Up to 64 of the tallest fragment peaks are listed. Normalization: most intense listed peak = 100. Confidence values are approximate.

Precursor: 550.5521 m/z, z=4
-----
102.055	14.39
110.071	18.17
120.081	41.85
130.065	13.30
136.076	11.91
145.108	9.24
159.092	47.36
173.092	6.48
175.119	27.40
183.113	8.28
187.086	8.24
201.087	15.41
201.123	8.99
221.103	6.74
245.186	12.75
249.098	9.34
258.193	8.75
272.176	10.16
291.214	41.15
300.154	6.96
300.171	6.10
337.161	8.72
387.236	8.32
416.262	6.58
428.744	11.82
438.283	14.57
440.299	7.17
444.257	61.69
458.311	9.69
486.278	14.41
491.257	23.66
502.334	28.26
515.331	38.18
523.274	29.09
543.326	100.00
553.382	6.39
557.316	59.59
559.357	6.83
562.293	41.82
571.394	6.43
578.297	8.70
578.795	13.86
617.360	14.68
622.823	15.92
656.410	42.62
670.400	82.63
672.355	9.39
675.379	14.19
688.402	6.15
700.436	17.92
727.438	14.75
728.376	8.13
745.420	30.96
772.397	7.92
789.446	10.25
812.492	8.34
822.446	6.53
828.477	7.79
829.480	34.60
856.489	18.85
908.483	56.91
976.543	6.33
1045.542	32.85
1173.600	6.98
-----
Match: (itraq4)-LEGVLAEVAQHYQDTLIR
Conf.: 0.99
Competing matches: none close
Modified residues: an iTRAQ 4-plex tag on the N-terminus
Elemental formula: C95[13C]3H159N26[15N]O30
Theoretical neutral mass: 2198.1817 Da
Precursor mass error: -1.1 ppm
Intensity explained: 51%
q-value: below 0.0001
From protein: Ras GTPase-activating-like protein IQGAP1 (Iqgap1, Q9JKF1)
Protein's organism: Mus musculus
Residues the ladder does not order: A6-E7, T15-I17
Annotation:
| m/z | ion |
|---|---|
| 175.119 | y1 |
| 502.334 | y4 |
| 617.360 | y5 |
| 745.420 | y6 |
| 908.483 | y7 |
| 1045.542 | y8 |
| 523.274 | y8++ |
| 1173.600 | y9 |
| 622.823 | y10++ |
| 672.355 | y11++ |
| 772.397 | y13++ |
| 258.193 | b1 |
| 387.236 | b2 |
| 444.257 | b3 |
| 543.326 | b4 |
| 656.410 | b5 |
| 856.489 | b7 |
| 578.297 | y9-H2O++ |
| 578.795 | y9-NH3++ |
| 416.262 | a3 |
| 515.331 | a4 |
| 173.092 | internal AE-CO |
| 201.087 | internal AE |
| 300.154 | internal AEV |
| 337.161 | internal AQH |
| 102.055 | imm. E |
| 110.071 | imm. H |
| 136.076 | imm. Y |
| 145.108 | tag ion |

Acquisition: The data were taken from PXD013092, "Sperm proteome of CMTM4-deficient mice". The sample was prepared from Mus musculus. The enzyme used for digestion was trypsin. MS used: Q Exactive.